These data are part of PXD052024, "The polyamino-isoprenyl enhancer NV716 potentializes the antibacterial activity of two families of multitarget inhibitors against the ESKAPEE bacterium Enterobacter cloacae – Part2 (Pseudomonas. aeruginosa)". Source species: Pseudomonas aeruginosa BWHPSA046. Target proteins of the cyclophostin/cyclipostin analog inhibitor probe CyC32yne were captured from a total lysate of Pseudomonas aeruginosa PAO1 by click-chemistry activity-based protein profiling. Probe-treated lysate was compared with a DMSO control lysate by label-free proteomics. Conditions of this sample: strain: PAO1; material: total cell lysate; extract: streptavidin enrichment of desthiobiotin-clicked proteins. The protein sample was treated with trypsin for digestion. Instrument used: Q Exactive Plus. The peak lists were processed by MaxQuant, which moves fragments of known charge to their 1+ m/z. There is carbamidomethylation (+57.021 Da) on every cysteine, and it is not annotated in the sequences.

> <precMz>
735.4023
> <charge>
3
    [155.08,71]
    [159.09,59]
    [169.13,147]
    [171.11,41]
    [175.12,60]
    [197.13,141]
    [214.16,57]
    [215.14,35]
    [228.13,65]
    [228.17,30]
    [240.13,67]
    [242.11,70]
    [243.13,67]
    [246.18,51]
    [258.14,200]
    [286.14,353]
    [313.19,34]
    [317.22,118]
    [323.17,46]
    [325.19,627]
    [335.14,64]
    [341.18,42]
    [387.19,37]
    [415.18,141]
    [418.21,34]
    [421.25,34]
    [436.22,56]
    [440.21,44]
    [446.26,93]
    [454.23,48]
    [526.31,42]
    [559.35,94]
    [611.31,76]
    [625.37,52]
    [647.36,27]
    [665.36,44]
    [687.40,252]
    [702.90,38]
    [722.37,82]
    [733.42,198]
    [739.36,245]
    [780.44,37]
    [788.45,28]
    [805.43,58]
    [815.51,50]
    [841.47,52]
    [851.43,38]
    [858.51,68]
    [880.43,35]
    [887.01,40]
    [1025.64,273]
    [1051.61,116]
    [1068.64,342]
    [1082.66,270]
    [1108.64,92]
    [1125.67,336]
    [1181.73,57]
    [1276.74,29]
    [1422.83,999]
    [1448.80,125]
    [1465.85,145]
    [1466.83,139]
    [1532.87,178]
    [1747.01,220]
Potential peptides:
* DGIEPVQPGSVGPLK(+43.01)QIEAVK 0.90
PTMs: carbamylation on K15; Elemental formula: C97H162N26O32; Calculated mass: 2203.1848 Da; Share of listed intensity explained: 59%; Backbone bonds with an ion: 12 of 20; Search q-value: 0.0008; Taxon: Pseudomonas aeruginosa; Order not shown by the fragments: D1-I3, P5-V6, P8-V11, P13-L14, V20-K21
What each peak is:
- internal-PG, 155.08
- internal-PV-CO, 169.13
- internal-GI, 171.11
- internal-PV, 197.13
- internal-IE-CO, 215.14
- internal-VQ, 228.13
- y2-H2O, 228.17
- internal-PGS, 242.11
- internal-IE, 243.13
- y2, 246.18
- a3, 258.14
- b3, 286.14
- y3, 317.22
- internal-PVQ, 325.19
- internal-PGSV, 341.18
- b4, 415.18
- y7-NH3²⁺, 421.25
- y4, 446.26
- internal-EPVQ, 454.23
- y9-NH3²⁺, 526.31
- y5, 559.35
- b6, 611.31
- y6, 687.40
- y14²⁺, 733.42
- b7, 739.36
- y15-H2O²⁺, 788.45
- y7-NH3, 841.47
- y7, 858.51
- y17-NH3²⁺, 887.01
- y9-NH3, 1051.61
- y9, 1068.64
- y10-NH3, 1108.64
- y10, 1125.67
- y14-NH3, 1448.80
- y14, 1465.85